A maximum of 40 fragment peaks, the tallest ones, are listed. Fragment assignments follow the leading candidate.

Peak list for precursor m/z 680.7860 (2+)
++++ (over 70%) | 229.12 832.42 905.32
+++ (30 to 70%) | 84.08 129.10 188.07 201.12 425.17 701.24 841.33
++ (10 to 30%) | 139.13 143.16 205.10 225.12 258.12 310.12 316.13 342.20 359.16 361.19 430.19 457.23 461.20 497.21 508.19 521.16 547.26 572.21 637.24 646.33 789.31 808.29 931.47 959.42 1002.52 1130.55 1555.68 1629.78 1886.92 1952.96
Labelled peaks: 205.10 y1+, 808.29 y6+, 905.32 y7+, 229.12 b2+, 342.20 b3+, 316.13 y2-H2O+, 201.12 a2+, 425.17 PPDD internal
Best hit: VEINPPDDM(ox)EW - confident
Calculated mass: 1359.5653 Da
Explained intensity: 32%
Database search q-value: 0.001

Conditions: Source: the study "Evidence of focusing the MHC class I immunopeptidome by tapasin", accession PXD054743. Sample source (organism): Homo sapiens. Proteolytic digestion was not part of the sample preparation. Acquisition instrument: TripleTOF 5600.